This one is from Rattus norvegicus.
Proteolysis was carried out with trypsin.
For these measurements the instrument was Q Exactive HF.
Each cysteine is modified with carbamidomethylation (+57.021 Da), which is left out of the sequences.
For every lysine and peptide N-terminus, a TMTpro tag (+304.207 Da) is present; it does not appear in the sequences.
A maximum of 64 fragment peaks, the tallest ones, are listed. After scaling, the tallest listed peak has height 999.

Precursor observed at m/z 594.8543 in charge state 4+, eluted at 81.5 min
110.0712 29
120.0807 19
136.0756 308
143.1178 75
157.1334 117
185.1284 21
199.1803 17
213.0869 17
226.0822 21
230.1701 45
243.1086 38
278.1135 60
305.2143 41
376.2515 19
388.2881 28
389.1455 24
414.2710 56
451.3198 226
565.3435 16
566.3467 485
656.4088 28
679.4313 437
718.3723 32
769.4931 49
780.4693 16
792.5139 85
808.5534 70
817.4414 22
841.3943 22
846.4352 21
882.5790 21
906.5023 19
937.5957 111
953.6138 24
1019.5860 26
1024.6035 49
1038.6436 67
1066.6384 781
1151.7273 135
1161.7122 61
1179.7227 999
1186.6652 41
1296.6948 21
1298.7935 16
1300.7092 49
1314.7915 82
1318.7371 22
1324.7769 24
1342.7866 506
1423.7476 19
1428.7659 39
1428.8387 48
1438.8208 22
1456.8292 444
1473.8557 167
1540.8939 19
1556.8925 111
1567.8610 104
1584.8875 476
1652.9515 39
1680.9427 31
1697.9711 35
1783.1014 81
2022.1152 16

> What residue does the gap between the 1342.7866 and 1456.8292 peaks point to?
The step is 114.0426; asparagine (N) has residue mass 114.0429 and matches it.

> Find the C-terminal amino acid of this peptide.
K = lysine.

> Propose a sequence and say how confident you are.
AKEEIYNQLLDK (99%)

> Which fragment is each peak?
451.3198 y1+ +K, 566.3467 y2+ +D, 679.4313 y3+ +L, 792.5139 y4+ +L, 376.2515 b1+ +A, 808.5534 b2+ +K, 937.5957 b3+ +E, 1066.6384 b4+ +E, 1179.7227 b5+ +I, 1342.7866 b6+ +Y, 1456.8292 b7+ +N, 1584.8875 b8+ +Q, 1697.9711 b9+ +L, 1161.7122 b5-H2O+, 1324.7769 b6-H2O+, 1438.8208 b7-H2O+, 1567.8610 b8-NH3+, 1680.9427 b9-NH3+, 1038.6436 a4+, 1151.7273 a5+, 1314.7915 a6+, 1428.8387 a7+, 1556.8925 a8+, 243.1086 internal NQ, 278.1135 internal YN, 136.0756 Y immonium, 305.2143 whole tag

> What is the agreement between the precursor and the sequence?
The m/z should be 594.8543 in theory, so the error is 0.0 ppm.

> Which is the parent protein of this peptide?
Microtubule-actin cross-linking factor 1 (Macf1, D3ZHV2), residues 4426 to 4437.